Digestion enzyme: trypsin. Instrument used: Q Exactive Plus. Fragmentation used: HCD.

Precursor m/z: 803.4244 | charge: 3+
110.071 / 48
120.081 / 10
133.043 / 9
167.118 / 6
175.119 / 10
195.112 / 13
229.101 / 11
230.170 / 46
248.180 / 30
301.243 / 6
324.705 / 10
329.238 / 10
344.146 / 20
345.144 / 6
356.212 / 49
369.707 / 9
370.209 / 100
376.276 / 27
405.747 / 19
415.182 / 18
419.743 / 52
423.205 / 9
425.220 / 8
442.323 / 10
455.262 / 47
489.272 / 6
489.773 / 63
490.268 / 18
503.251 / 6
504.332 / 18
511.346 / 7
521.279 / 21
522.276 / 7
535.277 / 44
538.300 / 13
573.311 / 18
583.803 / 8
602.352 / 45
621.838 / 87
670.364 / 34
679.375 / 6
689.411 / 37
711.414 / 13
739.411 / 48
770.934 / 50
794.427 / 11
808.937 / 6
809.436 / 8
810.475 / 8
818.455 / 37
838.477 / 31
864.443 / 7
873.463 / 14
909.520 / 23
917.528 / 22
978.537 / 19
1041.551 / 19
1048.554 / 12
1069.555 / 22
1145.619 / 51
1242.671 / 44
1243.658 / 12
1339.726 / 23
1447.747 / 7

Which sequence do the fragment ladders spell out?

With m/z 803.4244 and charge 3+, the precursor has a neutral mass of 2407.251 Da.

Start at 19.018 (water plus a proton) and follow the y series from the C-terminus:
y1 376.276: +357.258 = K(+229.16)
y2 504.332: +128.056 = Q
y4 689.411: +185.079 = a gap that fits A + N, or G + Q (order open)
y5 818.455: +129.044 = E
y6 917.528: +99.073 = V
y7 1048.554: +131.026 = M
y8 1145.619: +97.065 = P
y9 1242.671: +97.052 = P
y10 1339.726: +97.055 = P
End of the y ladder to MH+: 1068.53 = a gap that this step does not resolve

b series, read from the N-terminus, starting from a proton (1.007):
b1 329.238: +328.231 = V with the terminal +229.16
b2 442.323: +113.085 = L/I
b3 602.352: +160.029 = C(+57.02)
b4 739.411: +137.059 = H
b5 838.477: +99.066 = V
b6 909.520: +71.043 = A
b7 1069.555: +160.035 = C(+57.02)

These steps get as far as (tmt)-VLC(cam)HVAC(cam)PPPMVE[185.079 Da]QK(tmt), leaving the gaps open. Any L could be I.

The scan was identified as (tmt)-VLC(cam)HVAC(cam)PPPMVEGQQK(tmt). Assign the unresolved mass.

GQ weighs 185.080, for the gap of 185.079.
The peptide's calculated mass is 2407.258 Da.

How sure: 99%
Explained peaks: 376.276: y1; 504.332: y2; 689.411: y4; 818.455: y5; 917.528: y6; 1048.554: y7; 1145.619: y8; 573.311: y8++; 1242.671: y9; 621.838: y9++; 1339.726: y10; 670.364: y10++; 329.238: b1; 442.323: b2; 602.352: b3; 739.411: b4; 370.209: b4++; 838.477: b5; 419.743: b5++; 909.520: b6; 455.262: b6++; 1069.555: b7; 535.277: b7++; 583.803: b8++; 301.243: a1; 711.414: a4; 1041.551: a7; 167.118: internal PP-CO; 195.112: internal PP; 229.101: internal PM; 423.205: internal PPPM; 425.220: internal PPMV; 522.276: internal PPPMV; 110.071: Imm-H; 133.043: Imm-C(cam); 230.170: intact tag